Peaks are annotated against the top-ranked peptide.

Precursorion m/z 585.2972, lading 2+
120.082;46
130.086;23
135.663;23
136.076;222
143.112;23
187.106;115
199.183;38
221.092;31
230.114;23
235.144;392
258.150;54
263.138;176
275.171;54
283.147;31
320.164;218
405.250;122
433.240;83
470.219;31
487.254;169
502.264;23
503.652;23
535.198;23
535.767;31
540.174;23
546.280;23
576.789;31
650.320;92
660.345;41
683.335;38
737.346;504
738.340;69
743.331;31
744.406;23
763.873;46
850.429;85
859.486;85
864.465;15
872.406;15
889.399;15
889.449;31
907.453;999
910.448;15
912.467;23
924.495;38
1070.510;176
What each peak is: y1-NH3 = 130.086, imm(Y) = 136.076, int YG = 221.092, a2 = 235.144, y2-NH3 = 258.150, b2 = 263.138, y2 = 275.171, b3 = 320.164, a4 = 405.250, b4 = 433.240, y4-NH3 = 470.219, y4 = 487.254, b5-H2O = 502.264, y9++ = 535.767, precursor-NH3++ = 576.789, y5 = 650.320, b6 = 683.335, y6 = 737.346, y7 = 850.429, y8-H2O = 889.449, y8 = 907.453, y9 = 1070.510
Proposed peptides:
* VYGISYPDQK	high
Elemental formula: C54H80N12O17; Theoretical neutral mass: 1168.5764 Da; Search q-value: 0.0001; Observed mass: 1168.580 Da

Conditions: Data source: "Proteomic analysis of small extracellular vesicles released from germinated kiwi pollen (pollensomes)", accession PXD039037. The sample under study is from Actinidia chinensis. The sample: material: extracellular vesicles from pollen; treatment: germinated pollen; medium: germination medium (10% sucrose, boric acid, calcium nitrate). enzyme=trypsin. The data come from TripleTOF 6600.